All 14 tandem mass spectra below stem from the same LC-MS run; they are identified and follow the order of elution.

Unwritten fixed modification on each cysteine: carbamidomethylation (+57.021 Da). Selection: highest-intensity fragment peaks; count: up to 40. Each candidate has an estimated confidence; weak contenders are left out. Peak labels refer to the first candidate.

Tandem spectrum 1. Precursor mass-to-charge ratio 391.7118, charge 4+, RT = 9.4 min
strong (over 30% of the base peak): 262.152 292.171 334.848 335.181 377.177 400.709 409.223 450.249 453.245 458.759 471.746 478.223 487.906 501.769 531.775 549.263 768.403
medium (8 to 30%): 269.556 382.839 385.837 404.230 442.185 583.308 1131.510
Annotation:
- 262.152: y2
- 409.223: b6(2+)
- 377.177: y3
- 549.263: y5
- 458.759: b7(2+)
- 400.709: b6-NH3(2+)
- 478.223: y4
- 450.249: b7-NH3(2+)
Peptide call: KKPYYHVVATDSR, 99%
Modifications: none
Mass error: -1.6 ppm
Bonds covered: 6 of 12
Protein match: Small ribosomal subunit protein bS16 (rpsP, Q1D6I5)
Residues: 14-26
Taxon: Myxococcus xanthus

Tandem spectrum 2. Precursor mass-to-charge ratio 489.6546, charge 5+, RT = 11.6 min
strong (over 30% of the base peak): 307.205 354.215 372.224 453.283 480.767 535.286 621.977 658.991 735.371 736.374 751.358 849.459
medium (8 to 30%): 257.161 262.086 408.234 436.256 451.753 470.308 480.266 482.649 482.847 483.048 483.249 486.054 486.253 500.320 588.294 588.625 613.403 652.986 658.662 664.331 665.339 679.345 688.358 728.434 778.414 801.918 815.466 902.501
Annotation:
- 372.224: y4
- 621.977: y17(3+)
- 307.205: y6(2+)
- 453.283: b4
- 354.215: b3
- 679.345: y13-H2O(2+)
- 815.466: y8
- 613.403: y6
- 588.625: y16(3+) isotope
- 500.320: y5
- 688.358: y13(2+)
- 408.234: y8(2+)
- 486.054: prec-H2O(5+)
- 728.434: y7
- 436.256: b4-NH3
- 451.753: y9(2+)
- 257.161: b2
- 486.253: prec-NH3(5+)
- 588.294: y16(3+)
- 902.501: y9
- 262.086: internal-TC
- 801.918: y15(2+)
Peptide call: KQPVQTCNLKEDTSSDIKPGAK, 99%
Modifications: only the fixed ones
Mass error: -0.4 ppm
Bonds covered: 13 of 21
Protein match: GAF domain-containing protein (MXAN_3134, Q1D7N6)
Residues: 70-91
Taxon: Myxococcus xanthus

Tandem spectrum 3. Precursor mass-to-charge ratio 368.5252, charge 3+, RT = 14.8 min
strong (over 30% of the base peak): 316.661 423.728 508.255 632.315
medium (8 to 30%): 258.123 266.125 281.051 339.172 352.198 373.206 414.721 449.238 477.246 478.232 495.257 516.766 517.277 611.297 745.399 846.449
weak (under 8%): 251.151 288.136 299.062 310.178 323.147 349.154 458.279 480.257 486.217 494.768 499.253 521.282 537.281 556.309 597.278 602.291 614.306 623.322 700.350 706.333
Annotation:
- 632.315: y5
- 316.661: y5(2+)
- 423.728: y7(2+)
- 508.255: y8-NH3(2+)
- 495.257: y4
- 258.123: b2
- 745.399: y6
- 846.449: y7
- 373.206: y6(2+)
- 266.125: internal-HQ
- 478.232: y4-NH3
- 516.766: y8(2+)
- 477.246: y4-H2O
- 352.198: internal-TIH
- 414.721: y7-H2O(2+)
- 251.151: internal-IH
- 310.178: y2
- 480.257: internal-TIHQ
- 288.136: internal-WT
- 323.147: internal-HQG
- 349.154: internal-QGY
Peptide call: AWTIHQGYK, 99%
Modifications: none
Mass error: -2.0 ppm
Bonds covered: 6 of 8
Protein match: Ribosome-binding ATPase YchF (ychF, Q1DF97)
Residues: 298-306
Taxon: Myxococcus xanthus

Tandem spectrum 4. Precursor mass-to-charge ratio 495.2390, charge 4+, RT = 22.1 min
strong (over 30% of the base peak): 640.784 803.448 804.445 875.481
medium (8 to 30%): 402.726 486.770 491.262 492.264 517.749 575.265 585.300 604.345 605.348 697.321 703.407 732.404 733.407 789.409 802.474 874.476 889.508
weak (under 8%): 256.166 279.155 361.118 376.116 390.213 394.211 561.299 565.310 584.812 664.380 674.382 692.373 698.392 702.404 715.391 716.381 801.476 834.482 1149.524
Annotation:
- 640.784: y10(2+)
- 585.300: b7
- 575.265: y9(2+)
- 789.409: y6
- 517.749: y8(2+)
- 697.321: y11(2+)
- 674.382: y5
- 361.118: internal-MDN
- 698.392: b8
- 1149.524: y9
- 561.299: y4
Peptide call: GKDGVGAIMDNMDLEREK, 90%
Modifications: none
Mass error: -1.3 ppm
Bonds covered: 7 of 17
Protein match: Elongation factor G 1 (fusA1, Q1D9P5)
Residues: 45-62
Taxon: Myxococcus xanthus
Looks chimeric with: LAAQLTGWK (2+), giving b3 256.166, y3 390.213, y4 491.262, y5 604.345, y6 732.404, y8 874.476

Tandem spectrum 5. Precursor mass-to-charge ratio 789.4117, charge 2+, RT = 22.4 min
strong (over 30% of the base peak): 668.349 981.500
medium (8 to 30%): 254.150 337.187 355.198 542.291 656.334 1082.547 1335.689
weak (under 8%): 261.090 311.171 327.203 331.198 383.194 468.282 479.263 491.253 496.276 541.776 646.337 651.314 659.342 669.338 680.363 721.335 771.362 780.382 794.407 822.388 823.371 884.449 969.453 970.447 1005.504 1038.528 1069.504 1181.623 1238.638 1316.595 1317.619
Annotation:
- 668.349: y13(2+)
- 981.500: y9
- 1082.547: y10
- 355.198: internal-PGVT
- 254.150: internal-PGV
- 1335.689: y13
- 656.334: y6
- 542.291: y5
- 331.198: y3
- 659.342: y13-H2O(2+)
- 1238.638: y12
- 771.362: y7
- 491.253: y9(2+)
- 541.776: y10(2+)
- 1181.623: y11
- 884.449: y8
- 496.276: b5
- 651.314: internal-PLDNPN
- 468.282: a5
Peptide call: EIPGVTPLDNPNPSK, 99%
Modifications: none
Mass error: -0.5 ppm
Bonds covered: 10 of 14
Protein match: DUF676 domain-containing protein (MXAN_6207, Q1CZ35)
Residues: 111-125
Taxon: Myxococcus xanthus

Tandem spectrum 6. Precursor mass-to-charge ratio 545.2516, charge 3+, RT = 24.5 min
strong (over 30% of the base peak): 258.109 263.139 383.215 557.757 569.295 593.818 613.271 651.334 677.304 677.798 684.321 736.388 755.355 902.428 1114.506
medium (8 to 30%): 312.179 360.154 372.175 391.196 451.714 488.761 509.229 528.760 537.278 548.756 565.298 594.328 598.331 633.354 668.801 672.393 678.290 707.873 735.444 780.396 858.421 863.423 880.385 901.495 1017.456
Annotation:
- 1114.506: y9
- 557.757: y9(2+)
- 677.798: y11-NH3(2+)
- 569.295: y4
- 684.321: y5
- 755.355: y6
- 258.109: internal-QE
- 383.215: y3
- 902.428: y7
- 263.139: b2
- 613.271: y10-H2O(2+)
- 677.304: y11-H2O(2+)
- 312.179: y2
- 451.714: y7(2+)
- 509.229: y8(2+)
- 1017.456: y8
- 391.196: b3
- 360.154: internal-PDF
- 548.756: y9-H2O(2+)
Peptide call: YVQEPDFADWAHR, 99%
Modifications: none
Mass error: +0.5 ppm
Bonds covered: 10 of 12
Protein match: Oxidoreductase, short chain dehydrogenase/reductase family (MXAN_1171, Q1DD42)
Residues: 208-220
Taxon: Myxococcus xanthus

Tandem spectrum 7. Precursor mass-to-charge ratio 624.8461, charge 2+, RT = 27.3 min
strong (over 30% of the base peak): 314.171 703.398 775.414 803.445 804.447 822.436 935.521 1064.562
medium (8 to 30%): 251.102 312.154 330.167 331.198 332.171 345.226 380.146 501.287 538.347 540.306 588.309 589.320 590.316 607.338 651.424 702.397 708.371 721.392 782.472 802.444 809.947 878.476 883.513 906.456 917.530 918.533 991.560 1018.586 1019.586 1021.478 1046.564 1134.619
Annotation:
- 1064.562: y9
- 822.436: y7
- 935.521: y8
- 314.171: b3
- 331.198: y3
- 590.316: y5-NH3
- 721.392: y6
Peptide call: AIEITNYLSPK, 99%
Modifications: none
Mass error: +1.2 ppm
Bonds covered: 5 of 10
Protein match: Antibiotic biosynthesis protein (MXAN_3488, Q1D6P0)
Residues: 462-472
Taxon: Myxococcus xanthus

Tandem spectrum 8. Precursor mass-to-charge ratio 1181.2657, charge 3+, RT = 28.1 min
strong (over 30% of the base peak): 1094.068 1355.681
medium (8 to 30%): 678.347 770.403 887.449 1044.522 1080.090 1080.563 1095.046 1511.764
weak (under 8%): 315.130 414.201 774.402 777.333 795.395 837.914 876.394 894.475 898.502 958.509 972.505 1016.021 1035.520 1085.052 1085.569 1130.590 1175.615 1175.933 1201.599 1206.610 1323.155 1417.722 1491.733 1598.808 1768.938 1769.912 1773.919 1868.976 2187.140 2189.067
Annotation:
- 1355.681: y14
- 1094.068: b21(2+)
- 678.347: y14(2+)
- 1044.522: b20(2+)
- 770.403: b7
- 887.449: b16(2+)
- 1511.764: y16
- 2187.140: b21
- 958.509: y9
- 837.914: b15(2+)
- 1598.808: y17
- 1016.021: b19(2+)
- 972.505: b18(2+)
- 315.130: b3
- 1768.938: y19
- 1035.520: b20-H2O(2+)
- 774.402: y7
- 1130.590: y11
- 1085.052: b21-H2O(2+)
- 898.502: b8
- 414.201: b4
- 1206.610: b24(2+)
- 1773.919: b16
- 1491.733: y30-H2O(2+)
- 1201.599: y12
Peptide call: GEQVKEVKPGYCAEVVGLSGVPGAGDAINVVADEK, 90%
Modifications: only the fixed ones
Mass error: -0.5 ppm
Bonds covered: 14 of 34
Protein match: Translation initiation factor IF-2 (infB, Q1DAM6)
Residues: 795-829
Taxon: Myxococcus xanthus

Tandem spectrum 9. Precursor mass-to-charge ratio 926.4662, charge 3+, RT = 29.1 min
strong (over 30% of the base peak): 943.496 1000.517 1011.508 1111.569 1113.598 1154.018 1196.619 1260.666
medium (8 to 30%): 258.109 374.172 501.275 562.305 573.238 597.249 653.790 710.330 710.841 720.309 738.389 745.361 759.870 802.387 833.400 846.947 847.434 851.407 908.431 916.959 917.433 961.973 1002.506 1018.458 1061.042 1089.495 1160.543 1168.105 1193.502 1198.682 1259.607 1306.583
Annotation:
- 1111.569: y21(2+)
- 1196.619: y23(2+)
- 1011.508: y19(2+)
- 1198.682: y12
- 1061.042: y20(2+)
- 961.973: y18(2+)
- 846.947: y16(2+)
- 1168.105: y22(2+)
- 258.109: b3
- 1002.506: y19-H2O(2+)
Peptide call: GEAQGITVVDDYGHHPTEVLATLAGAR, 90%
Modifications: none
Mass error: -0.4 ppm
Bonds covered: 9 of 26
Protein match: UDP-N-acetylmuramate--L-alanine ligase (murC, Q1D0T1)
Residues: 327-353
Taxon: Myxococcus xanthus

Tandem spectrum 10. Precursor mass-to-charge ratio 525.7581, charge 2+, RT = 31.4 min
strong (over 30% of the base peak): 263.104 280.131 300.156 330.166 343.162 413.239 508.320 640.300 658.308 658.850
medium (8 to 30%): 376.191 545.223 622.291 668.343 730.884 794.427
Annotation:
- 330.166: b3
- 263.104: y2-NH3
- 640.300: b7-H2O
- 658.308: b7
- 280.131: y2
- 343.162: internal-DGGL
- 376.191: y3-NH3
- 622.291: y6
Peptide call: TIDVDGGLNF, 90%
Modifications: none
Mass error: -1.2 ppm
Bonds covered: 4 of 9
Protein match: Oxidoreductase, short chain dehydrogenase/reductase family (MXAN_0211, Q1DFT0)
Residues: 239-248
Taxon: Myxococcus xanthus

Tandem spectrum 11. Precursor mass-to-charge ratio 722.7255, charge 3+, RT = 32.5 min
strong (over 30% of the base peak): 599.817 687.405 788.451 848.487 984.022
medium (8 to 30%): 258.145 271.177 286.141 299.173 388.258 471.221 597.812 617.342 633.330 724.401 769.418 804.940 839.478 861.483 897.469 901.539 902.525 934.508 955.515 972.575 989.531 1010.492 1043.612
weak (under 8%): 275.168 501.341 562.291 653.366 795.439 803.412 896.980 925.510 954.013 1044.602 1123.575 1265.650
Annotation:
- 788.451: y7
- 848.487: y17(2+)
- 687.405: y6
- 901.539: y8
- 934.508: y19(2+)
- 972.575: y9
- 633.330: b15(2+)
- 471.221: b6
- 271.177: a4
- 258.145: y2-NH3
- 597.812: b14(2+)
- 1043.612: y10
- 299.173: b4
- 839.478: y17-H2O(2+)
- 1010.492: b12
- 388.258: y3
- 286.141: internal-LGD
- 1265.650: b15
- 562.291: b13(2+)
- 275.168: y2
- 925.510: y19-H2O(2+)
- 1123.575: b13
- 501.341: y4
Peptide call: GGALGDPAGKEGLAALTGELLQK, 90%
Modifications: none
Mass error: -6.7 ppm
Bonds covered: 11 of 22
Protein match: Peptidase, M16 (Pitrilysin) family (MXAN_0792, Q1DE68)
Residues: 77-99
Taxon: Myxococcus xanthus

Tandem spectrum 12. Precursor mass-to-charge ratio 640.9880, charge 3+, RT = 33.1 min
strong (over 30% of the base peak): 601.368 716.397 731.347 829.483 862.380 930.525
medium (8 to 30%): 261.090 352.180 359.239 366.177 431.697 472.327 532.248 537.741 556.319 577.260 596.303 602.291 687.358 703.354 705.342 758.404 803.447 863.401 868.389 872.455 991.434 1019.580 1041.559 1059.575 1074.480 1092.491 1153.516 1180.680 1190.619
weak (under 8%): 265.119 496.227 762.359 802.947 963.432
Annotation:
- 716.397: y6
- 731.347: b7
- 930.525: y8
- 829.483: y7
- 601.368: y5
- 862.380: b8
- 991.434: b9
- 472.327: y4
- 359.239: y3
- 1059.575: y9
- 1092.491: b10
- 366.177: b7(2+)
- 1074.480: b10-H2O
- 261.090: internal-EM
- 703.354: a7
- 431.697: b8(2+)
- 1041.559: y9-H2O
- 1190.619: y10
- 537.741: b10-H2O(2+)
- 496.227: b9(2+)
Peptide call: GRGSPFEMETLDELIAR, 99%
Modifications: none
Mass error: +0.6 ppm
Bonds covered: 8 of 16
Protein match: AAA+ ATPase domain-containing protein (MXAN_4873, Q1D2U3)
Residues: 206-222
Taxon: Myxococcus xanthus

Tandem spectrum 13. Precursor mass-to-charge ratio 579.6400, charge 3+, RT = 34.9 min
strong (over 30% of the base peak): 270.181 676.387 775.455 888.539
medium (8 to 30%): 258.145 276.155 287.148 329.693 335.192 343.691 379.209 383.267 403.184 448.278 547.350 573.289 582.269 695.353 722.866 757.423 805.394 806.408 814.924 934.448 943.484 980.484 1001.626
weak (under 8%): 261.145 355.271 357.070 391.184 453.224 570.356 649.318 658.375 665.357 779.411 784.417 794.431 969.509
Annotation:
- 695.353: y5
- 582.269: y4
- 943.484: b9
- 980.484: y8
- 757.423: b7
- 453.224: y3
Peptide call: TYKGPPLGEVLEFMR, 90%
Modifications: none
Mass error: +0.8 ppm
Bonds covered: 5 of 14
Protein match: Transcriptional regulator, MarR family (MXAN_6592, Q1CY10)
Residues: 23-37
Taxon: Myxococcus xanthus

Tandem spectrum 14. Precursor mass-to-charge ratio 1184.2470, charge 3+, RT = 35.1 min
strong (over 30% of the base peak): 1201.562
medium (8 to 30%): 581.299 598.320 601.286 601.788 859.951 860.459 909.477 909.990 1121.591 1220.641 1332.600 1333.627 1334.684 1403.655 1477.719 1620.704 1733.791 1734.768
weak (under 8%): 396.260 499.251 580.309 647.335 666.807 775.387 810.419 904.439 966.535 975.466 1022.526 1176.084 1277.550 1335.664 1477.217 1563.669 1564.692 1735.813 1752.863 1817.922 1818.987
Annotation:
- 1201.562: y11
- 598.320: b6
- 1620.704: y15
- 1332.600: y12
- 1477.719: y28(2+) isotope
- 860.459: b17(2+) isotope
- 909.477: b18(2+)
- 1733.791: y16
- 601.788: y11(2+) isotope
- 601.286: y11(2+)
- 859.951: b17(2+)
- 1334.684: b13
- 1403.655: y13
- 581.299: b6-NH3
- 1563.669: y14
- 810.419: b16(2+)
- 499.251: b5
- 647.335: y6
- 396.260: internal-PGLK
- 904.439: y8
- 1477.217: y28(2+)
- 580.309: b6-H2O
- 666.807: y12(2+)
- 975.466: y9
- 775.387: y7
Peptide call: EAVAQVPGLKPEDIGDVVLGCAMPEAEQGMNVAR, 90%
Modifications: only the fixed ones
Mass error: -2.1 ppm
Bonds covered: 15 of 33
Protein match: acetyl-CoA C-acyltransferase (MXAN_5135, Q1D234)
Residues: 47-80
Taxon: Myxococcus xanthus

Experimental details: The biological source of the sample is Myxococcus xanthus DK 1622. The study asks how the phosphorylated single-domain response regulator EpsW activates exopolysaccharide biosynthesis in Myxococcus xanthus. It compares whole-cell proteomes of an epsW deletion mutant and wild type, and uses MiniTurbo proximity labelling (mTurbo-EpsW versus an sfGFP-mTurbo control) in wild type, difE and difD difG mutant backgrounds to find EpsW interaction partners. The sample: strain: DK1622 background; material: cells. Digestion enzyme: trypsin. The peptide ions were fragmented by HCD; the mass spectrometer was Orbitrap Exploris 480.